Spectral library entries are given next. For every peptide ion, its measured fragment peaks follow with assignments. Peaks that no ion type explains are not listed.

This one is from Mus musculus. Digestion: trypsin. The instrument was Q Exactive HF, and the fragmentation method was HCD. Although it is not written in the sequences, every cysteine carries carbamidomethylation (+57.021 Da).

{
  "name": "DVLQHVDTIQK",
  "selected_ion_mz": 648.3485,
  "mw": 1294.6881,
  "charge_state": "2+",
  "mz_values": [129.102, 130.086, 147.113, 187.107, 215.102, 257.160, 258.143, 275.171, 328.186, 352.158, 379.207, 420.731, 453.207, 475.754, 476.243, 489.303, 566.296, 593.304, 604.329, 692.373, 703.398, 807.397, 840.455, 890.437, 891.422, 908.448],
  "intensity_values": [100, 46, 71, 87, 69, 26, 45, 21, 19, 10, 7, 14, 8, 14, 13, 14, 6, 24, 23, 22, 21, 18, 45, 24, 8, 24],
  "ion": ["y1-H2O", "y1-NH3", "y1", "a2", "b2", "y2-H2O", "y2-NH3", "y2", "b3", "internal HVD", "internal LQH", "y7(2+)", "internal HVDT", "y8-H2O(2+)", "y8-NH3(2+)", "y4", "b10-H2O(2+)", "b5", "y5", "b6", "y6", "b7", "y7", "b8-H2O", "b8-NH3", "b8"]
}
P(correct): 99%

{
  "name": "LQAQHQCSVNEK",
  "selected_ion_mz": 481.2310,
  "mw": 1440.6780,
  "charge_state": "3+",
  "mz_values": [129.102, 130.086, 147.113, 225.123, 242.150, 258.145, 276.155, 337.160, 373.170, 390.198, 465.221, 489.262, 501.230, 556.254, 556.744, 559.279, 576.293, 600.772, 655.797, 656.288, 736.325, 846.382, 847.362, 864.388, 1001.443],
  "intensity_values": [100, 54, 70, 24, 30, 43, 32, 21, 20, 48, 24, 14, 62, 7, 15, 12, 15, 23, 17, 40, 45, 6, 32, 34, 33],
  "ion": ["y1-H2O", "y1-NH3", "y1", "b2-NH3", "b2", "y2-H2O", "y2", "internal AQH", "y3-NH3", "y3", "internal QAQH", "y4", "y8(2+)", "y9-H2O(2+)", "y9-NH3(2+)", "y5-NH3", "y5", "y10(2+)", "y11-H2O(2+)", "y11-NH3(2+)", "y6", "y7-H2O", "y7-NH3", "y7", "y8"]
}
P(correct): 99%

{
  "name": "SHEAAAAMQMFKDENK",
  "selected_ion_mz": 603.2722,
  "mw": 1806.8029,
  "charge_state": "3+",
  "mz_values": [120.081, 129.102, 130.086, 147.112, 197.103, 207.087, 214.118, 225.098, 244.129, 254.113, 261.155, 272.123, 336.128, 354.138, 359.119, 372.187, 390.197, 425.173, 488.205, 496.212, 505.227, 522.238, 567.251, 620.278, 633.309, 638.286, 769.317, 780.384, 893.403, 894.399, 911.426, 1022.462, 1039.497, 1170.527],
  "intensity_values": [19, 71, 27, 49, 20, 8, 15, 100, 7, 5, 18, 7, 7, 41, 5, 6, 4, 14, 4, 22, 23, 5, 40, 6, 21, 61, 8, 24, 4, 5, 18, 13, 5, 7],
  "ion": ["Imm-F", "y1-H2O", "y1-NH3", "y1", "a2", "b2-H2O", "internal AAA", "b2", "y2-NH3", "internal EAA-H2O", "y2", "internal EAA", "b3-H2O", "b3", "internal DEN", "y3-H2O", "y3", "b4", "y4-NH3", "b5", "y4", "internal MFKD", "b6", "b7-H2O", "y5", "b7", "b8", "y6", "y7-H2O", "y7-NH3", "y7", "y8-NH3", "y8", "y9"]
}
P(correct): 99%